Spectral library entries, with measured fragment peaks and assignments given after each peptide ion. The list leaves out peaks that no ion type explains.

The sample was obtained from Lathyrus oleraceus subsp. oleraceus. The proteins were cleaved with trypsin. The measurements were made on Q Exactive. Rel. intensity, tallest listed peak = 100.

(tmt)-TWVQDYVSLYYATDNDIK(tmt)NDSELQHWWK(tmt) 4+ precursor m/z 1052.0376
110.072:20 = imm H
136.076:68 = imm Y
159.092:6 = imm W
187.108:2 = VS internal
201.124:2 = SL internal
230.170:30 = cleaved tag
244.093:8 = QD internal
251.103:6 = DY-CO internal
279.098:3 = DY internal
296.151:4 = HW-CO internal
303.223:3 = a1
324.146:5 = HW internal
331.218:12 = b1
343.161:3 = VQD internal
364.185:3 = SLY internal
376.276:29 = y1
407.156:2 = QDY internal
489.302:5 = a2
499.288:3 = b2-H2O
517.297:25 = b2
562.355:51 = y2
588.372:10 = a3
616.365:36 = b3
700.420:4 = NDIK(tmt) internal
744.424:24 = b4
748.434:41 = y3
842.424:4 = b5-NH3
859.451:100 = b5
885.493:22 = y4
994.521:11 = a6
996.529:3 = y5-NH3
1013.554:4 = y5
1022.514:45 = b6
1121.584:17 = b7
1190.606:32 = b8-H2O
1208.615:22 = b8
1303.692:8 = b9-H2O
1321.696:4 = b9
1342.720:4 = y8
1484.758:4 = b10
1929.036:3 = y11
2042.136:5 = y12
2271.192:6 = y14
2487.281:3 = y16
2558.302:3 = y17
Confidence: 99%

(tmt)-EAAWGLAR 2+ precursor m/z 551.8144
112.087:7 = imm R-NH3
158.092:23 = y1-NH3
175.119:71 = y1
229.129:25 = y2-NH3
230.170:65 = cleaved tag
242.149:3 = GLA internal
246.155:8 = y2
315.145:8 = AWG internal
331.217:20 = a1
342.213:5 = y3-NH3
357.191:6 = WGL internal
359.212:40 = b1
386.182:13 = AAWG internal
399.235:8 = y4-NH3
402.254:10 = a2
416.261:8 = y4
430.250:41 = b2
473.291:11 = a3
501.287:69 = b3
585.313:9 = y5-NH3
602.339:8 = y5
656.349:4 = y6-NH3
659.370:15 = a4
673.381:9 = y6
687.366:26 = b4
716.392:3 = a5
744.385:100 = b5
829.477:9 = a6
857.471:15 = b6
1102.620:81 = parent
Confidence: 99%

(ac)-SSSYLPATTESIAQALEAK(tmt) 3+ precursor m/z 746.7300
136.076:58 = imm Y
141.102:10 = PA-CO internal
169.097:24 = PA internal
173.092:5 = AT internal
173.129:4 = SI-CO internal
185.092:7 = TT-H2O internal
185.129:5 = IA internal
199.071:16 = b2-H2O
200.103:8 = AQ internal
201.124:4 = SI internal
203.103:4 = TT internal
217.082:4 = b2
230.170:34 = cleaved tag
231.098:5 = TE internal
252.134:17 = PAT-H2O internal
270.145:19 = PAT internal
286.103:100 = b3-H2O
304.114:27 = b3
376.275:55 = y1
439.182:4 = a4
447.313:66 = y2
449.167:36 = b4-H2O
467.178:4 = b4
500.236:8 = PATTE internal
558.346:7 = y3-H2O
576.356:57 = y3
587.268:11 = PATTES internal
689.440:42 = y4
760.477:31 = y5
871.515:6 = y6-NH3
888.535:16 = y6
959.574:26 = y7
1159.686:8 = y9
Confidence: 99%

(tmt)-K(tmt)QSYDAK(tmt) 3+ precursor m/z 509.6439
136.076:7 = imm Y
230.170:100 = cleaved tag
376.275:18 = y1
401.763:8 = b3++
447.312:72 = y2
559.433:28 = a1
562.339:16 = y3
587.430:14 = b1
687.490:21 = a2
715.489:15 = b2
725.402:12 = y4
774.521:20 = a3
812.431:13 = y5
922.484:5 = y6-H2O
923.473:15 = y6-NH3
940.498:11 = y6
1080.610:96 = b5
1151.647:4 = b6
1526.913:64 = parent
Confidence: 99%